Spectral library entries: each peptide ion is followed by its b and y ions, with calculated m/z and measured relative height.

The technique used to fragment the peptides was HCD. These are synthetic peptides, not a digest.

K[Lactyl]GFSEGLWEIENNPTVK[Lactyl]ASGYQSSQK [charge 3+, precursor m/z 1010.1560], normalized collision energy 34
147.113|280 y1
258.145|266 b2
275.171|99 y2
362.203|212 y3
405.213|253 b3
449.235|391 y4
577.294|234 y5
578.286|91 y10^2
621.288|85 b5
678.309|109 b6
726.870|161 y13^2
740.357|195 y6
791.393|167 b7
797.379|529 y7
884.411|890 y8
937.452|96 b16^2
955.448|999 y9
977.473|149 b8
1106.515|212 b9
1155.564|834 y10
1219.599|212 b10
1254.632|251 y11
1348.642|136 b11
1355.680|105 y12
1452.733|362 y13

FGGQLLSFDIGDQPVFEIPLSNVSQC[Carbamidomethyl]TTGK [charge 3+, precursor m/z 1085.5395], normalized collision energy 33
147.113|117 y1
204.134|71 y2
305.182|74 y3
390.177|75 b4
406.230|88 y4
503.261|155 b5
566.260|111 y5
616.345|254 b6
646.319|169 y12^2
694.319|78 y6
781.351|417 y7
850.446|67 b8
880.419|122 y8
965.473|88 b9
1078.557|82 b10
1081.494|268 y10
1291.631|999 y12
1378.664|128 b13

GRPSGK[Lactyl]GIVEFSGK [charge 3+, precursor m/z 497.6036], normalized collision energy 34
147.113|149 y1
204.134|243 y2
214.130|138 b2
228.122|8 b5^2
291.166|486 y3
328.180|203 b6^2
333.676|22 y6^2
356.690|301 b7^2
398.215|37 b4
413.233|42 b8^2
438.235|534 y4
455.236|105 b5
462.767|7 b9^2
518.787|8 y9^2
567.277|534 y5
639.340|17 y12^2
655.352|296 b6
666.346|876 y6
712.374|999 b7
779.430|101 y7
825.458|235 b8
836.451|294 y8
924.526|29 b9
1053.569|12 b10

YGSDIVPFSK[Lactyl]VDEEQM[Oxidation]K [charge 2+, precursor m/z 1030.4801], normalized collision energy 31
147.113|120 y1
221.092|217 b2
294.148|69 y2
308.124|147 b3
422.207|51 y3
423.151|858 b4
536.235|570 b5
551.249|121 y4
633.324|3 b11^2
635.304|408 b6
680.292|110 y5
713.332|197 y11^2
732.356|11 b7
755.359|38 b13^2
762.866|39 y12^2
795.319|156 y6
879.425|47 b8
894.387|154 y7
957.427|5 b16^2
966.457|3 b9
1094.503|39 y8
1166.573|25 b10
1181.535|125 y9
1265.641|59 b11
1425.657|999 y11
1509.711|24 b13
1524.725|147 y12
1637.809|4 y13

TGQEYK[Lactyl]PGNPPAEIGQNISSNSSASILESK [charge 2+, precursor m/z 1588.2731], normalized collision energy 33
147.113|186 y1
159.076|158 b2
234.145|788 y2
287.135|517 b3
363.187|542 y3
416.178|954 b4
476.271|999 y4
579.241|617 b5
589.356|422 y5
676.388|611 y6
747.425|231 y7
779.357|944 b6
834.457|274 y8
921.489|434 y9
1035.532|233 y10
1047.474|375 b9
1065.040|558 y21^2
1122.564|369 y11
1209.596|914 y12
1436.723|201 y14
1621.803|353 y16

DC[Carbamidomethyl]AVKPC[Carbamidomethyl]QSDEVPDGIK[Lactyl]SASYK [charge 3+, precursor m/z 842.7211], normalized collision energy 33
147.113|52 y1
199.108|5 y3^2
310.176|45 y2
397.208|52 y3
468.245|50 y4
555.277|139 y5
569.293|428 y10^2
618.827|16 y11^2
755.393|186 y6
831.349|28 b7
868.477|21 y7
925.499|210 y8
1040.526|166 y9
1137.579|999 y10
1236.647|35 y11
1365.690|12 y12
1480.717|8 y13
1567.749|8 y14

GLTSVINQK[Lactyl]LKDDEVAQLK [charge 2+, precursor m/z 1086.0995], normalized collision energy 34
147.113|757 y1
171.113|571 b2
260.197|999 y2
272.160|409 b3
359.193|276 b4
458.261|387 b5
459.293|627 y4
802.430|366 y7
917.457|429 y8
1013.563|253 b9
1045.552|303 y9
1158.636|333 y10

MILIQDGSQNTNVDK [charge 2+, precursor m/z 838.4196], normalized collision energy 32
147.113|52 y1
245.132|999 b2
262.140|190 y2
358.216|564 b3
361.208|92 y3
453.220|29 y8^2
471.300|109 b4
475.251|92 y4
576.299|132 y5
599.359|4 b5
690.342|74 y6
714.385|16 b6
818.400|38 y7
905.432|55 y8
962.454|135 y9
1077.481|340 y10
1205.539|146 y11
1318.623|93 y12
1414.699|32 b13
1431.707|157 y13
1544.792|8 y14

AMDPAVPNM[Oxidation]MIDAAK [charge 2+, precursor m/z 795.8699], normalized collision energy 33
147.113|89 y1
203.085|89 b2
218.150|23 y2
289.187|37 y3
318.112|149 b3
404.214|84 y4
415.165|73 b4
486.202|191 b5
503.738|177 y9^2
517.298|39 y5
553.273|51 y10^2
585.270|201 b6
637.318|56 y12^2
648.339|41 y6
795.374|293 y7
796.366|128 b8
909.417|47 y8
1006.470|999 y9
1105.538|128 y10
1176.575|58 y11
1273.628|83 y12

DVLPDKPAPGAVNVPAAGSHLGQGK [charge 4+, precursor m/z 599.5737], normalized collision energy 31
147.113|248 y1
204.134|105 y2
215.103|943 b2
320.182|60 y6^2
328.187|248 b3
332.193|35 y3
341.517|76 y11^3
389.214|104 y4
392.209|49 y8^2
427.728|131 y9^2
463.246|64 y10^2
502.298|45 y5
511.773|995 y11^2
531.285|111 b11^2
561.307|168 y12^2
580.819|43 b12^2
639.357|112 y6
657.685|36 y21^3
668.361|48 b6
687.375|23 b14^2
690.036|267 y22^3
703.381|16 y15^2
727.731|35 y23^3
731.387|51 b23^3
731.892|74 y16^2
780.418|69 y17^2
783.411|178 y8
835.449|23 b18^2
836.451|7 b8
854.448|272 y9
864.463|220 y19^2
925.485|196 y10
947.495|211 b20^2
1022.538|999 y11
1061.563|62 b11
1096.577|18 b23^2
1121.606|101 y12
1235.649|29 y13
1274.674|23 b13

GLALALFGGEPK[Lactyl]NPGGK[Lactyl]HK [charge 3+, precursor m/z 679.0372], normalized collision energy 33
147.113|102 y1
171.113|411 b2
242.150|667 b3
284.172|88 y2
348.195|56 y6^2
355.234|130 b4
405.217|23 y7^2
426.271|241 b5
484.288|35 y3
505.275|27 y8^2
539.355|53 b6
541.309|59 y4
553.801|999 y9^2
598.331|77 y5
646.833|36 y11^2
675.344|251 y12^2
695.383|933 y6
748.878|284 y13^2
805.420|90 y14^2
809.426|317 y7
840.939|61 y15^2
897.481|36 y16^2
1009.543|85 y8
1106.595|904 y9
1235.638|25 y10
1292.659|60 y11
1349.681|146 y12
1496.749|50 y13

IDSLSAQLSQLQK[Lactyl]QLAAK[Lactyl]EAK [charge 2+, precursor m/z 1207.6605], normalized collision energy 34
147.113|107 y1
218.150|262 y2
229.118|351 b2
316.150|583 b3
347.193|291 y3
429.234|100 b4
516.266|111 b5
547.309|669 y4
587.304|110 b6
618.346|999 y5
689.383|881 y6
715.362|290 b7
802.467|648 y7
828.446|148 b8
863.473|30 b15^2
914.512|88 y15^2
915.478|53 b9
930.525|420 y8
1043.537|56 b10
1130.642|646 y9
1156.621|79 b11
1258.700|454 y10
1371.784|625 y11
1499.843|253 y12
1586.875|834 y13
1699.959|309 y14
1828.017|92 y15